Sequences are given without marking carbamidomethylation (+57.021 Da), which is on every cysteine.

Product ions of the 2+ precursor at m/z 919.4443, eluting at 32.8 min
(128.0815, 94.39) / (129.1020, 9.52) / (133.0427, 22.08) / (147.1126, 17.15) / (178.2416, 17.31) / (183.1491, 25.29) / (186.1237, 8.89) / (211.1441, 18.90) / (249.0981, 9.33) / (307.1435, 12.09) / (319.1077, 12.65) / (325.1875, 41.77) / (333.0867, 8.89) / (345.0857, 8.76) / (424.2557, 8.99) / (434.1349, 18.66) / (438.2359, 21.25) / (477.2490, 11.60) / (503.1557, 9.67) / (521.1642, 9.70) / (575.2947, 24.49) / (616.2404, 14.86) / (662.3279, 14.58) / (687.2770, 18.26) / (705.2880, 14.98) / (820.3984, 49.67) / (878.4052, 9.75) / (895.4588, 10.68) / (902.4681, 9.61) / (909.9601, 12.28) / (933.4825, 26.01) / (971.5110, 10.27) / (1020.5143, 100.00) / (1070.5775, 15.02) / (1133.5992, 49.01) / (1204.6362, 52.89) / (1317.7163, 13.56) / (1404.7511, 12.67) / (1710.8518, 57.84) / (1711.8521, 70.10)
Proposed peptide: TGCDSLAISIGTSHGAYK
Est. probability: 0.99
PTMs: only the fixed ones; Molecular formula: C77H124N22O28S; Error: +3.5 ppm; Cleavages seen: 12 of 17; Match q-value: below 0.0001; Order not fixed by the main ion series: T1-C3, G11-T12, G15-Y17
Fragment matches:
m/z 147.1126: y1
m/z 438.2359: y4
m/z 575.2947: y5
m/z 662.3279: y6
m/z 820.3984: y8
m/z 933.4825: y9
m/z 1020.5143: y10
m/z 1133.5992: y11
m/z 1204.6362: y12
m/z 1317.7163: y13
m/z 1404.7511: y14
m/z 319.1077: b3
m/z 434.1349: b4
m/z 521.1642: b5
m/z 705.2880: b7
m/z 129.1020: y1-H2O
m/z 503.1557: b5-H2O
m/z 616.2404: b6-H2O
m/z 687.2770: b7-H2O
m/z 333.0867: int(GCD)
m/z 133.0427: imm C(cam)

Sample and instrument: Sample: Prevotella intermedia ATCC 25611 = DSM 20706. The proteins underwent trypsin digestion. Acquired on Orbitrap Fusion Lumos.